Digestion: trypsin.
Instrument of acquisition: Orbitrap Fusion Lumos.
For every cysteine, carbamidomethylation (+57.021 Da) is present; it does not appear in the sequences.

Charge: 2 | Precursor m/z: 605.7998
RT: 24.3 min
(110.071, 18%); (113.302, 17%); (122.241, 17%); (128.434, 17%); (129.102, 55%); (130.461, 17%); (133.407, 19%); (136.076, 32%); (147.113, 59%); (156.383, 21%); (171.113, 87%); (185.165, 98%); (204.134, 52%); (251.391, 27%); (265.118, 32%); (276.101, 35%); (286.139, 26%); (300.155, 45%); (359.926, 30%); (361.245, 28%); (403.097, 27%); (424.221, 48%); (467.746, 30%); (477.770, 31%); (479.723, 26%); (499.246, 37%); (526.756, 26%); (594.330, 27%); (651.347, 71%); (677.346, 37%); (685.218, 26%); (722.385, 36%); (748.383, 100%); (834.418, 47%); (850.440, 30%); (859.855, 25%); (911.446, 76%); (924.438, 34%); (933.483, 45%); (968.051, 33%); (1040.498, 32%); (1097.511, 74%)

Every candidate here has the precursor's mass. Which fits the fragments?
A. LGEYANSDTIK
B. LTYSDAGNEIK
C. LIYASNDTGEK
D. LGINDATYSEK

A fits best. The matched b and y ions number 9 for A, 2 for B, 2 for C and 4 for D.

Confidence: confident
Fragment assignments: y7 748.383 | b2 171.113 | y8 911.446 | y10 1097.511 | y1 147.113 | y1-18 129.102 | b3 300.155 | y6 677.346 | immonium Y 136.076 | y9 1040.498 | y3 361.245